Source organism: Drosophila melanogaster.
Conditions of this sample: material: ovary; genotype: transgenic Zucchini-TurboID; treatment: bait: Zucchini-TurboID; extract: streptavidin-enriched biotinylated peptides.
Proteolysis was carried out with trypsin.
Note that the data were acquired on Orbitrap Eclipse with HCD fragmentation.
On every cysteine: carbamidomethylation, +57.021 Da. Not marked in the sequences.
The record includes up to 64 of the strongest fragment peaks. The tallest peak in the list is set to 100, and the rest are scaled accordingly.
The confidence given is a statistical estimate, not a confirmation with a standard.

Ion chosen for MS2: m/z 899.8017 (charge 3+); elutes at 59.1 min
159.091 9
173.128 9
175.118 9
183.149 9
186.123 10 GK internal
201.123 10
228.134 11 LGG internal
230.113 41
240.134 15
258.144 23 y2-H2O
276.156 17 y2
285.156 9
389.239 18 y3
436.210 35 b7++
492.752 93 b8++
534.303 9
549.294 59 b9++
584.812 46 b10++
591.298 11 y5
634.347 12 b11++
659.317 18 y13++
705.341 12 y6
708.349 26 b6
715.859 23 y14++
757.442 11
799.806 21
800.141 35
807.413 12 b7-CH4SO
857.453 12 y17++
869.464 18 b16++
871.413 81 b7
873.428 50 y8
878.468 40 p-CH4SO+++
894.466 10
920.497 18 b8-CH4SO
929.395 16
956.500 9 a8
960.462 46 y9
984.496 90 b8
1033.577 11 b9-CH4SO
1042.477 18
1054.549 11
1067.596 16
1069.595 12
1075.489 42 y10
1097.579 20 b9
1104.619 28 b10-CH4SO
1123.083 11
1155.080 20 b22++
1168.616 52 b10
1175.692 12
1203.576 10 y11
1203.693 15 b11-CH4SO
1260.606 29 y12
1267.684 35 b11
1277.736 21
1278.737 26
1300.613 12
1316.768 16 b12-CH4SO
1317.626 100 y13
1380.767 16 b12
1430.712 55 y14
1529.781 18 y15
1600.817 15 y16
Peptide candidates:
  M[Oxidation]RYVAAYLLAVLGGKDSPANSDLEK [99%]
Mods: oxidation on M1 | Formula: C119H193N31O38S | Calculated monoisotopic mass: 2696.3844 Da | Precursor error: -0.4 ppm | Backbone bonds with an ion: 16 of 24 | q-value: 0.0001 | Order taken from the database: M1-A6, P18-A19, S21-D22, E24-K25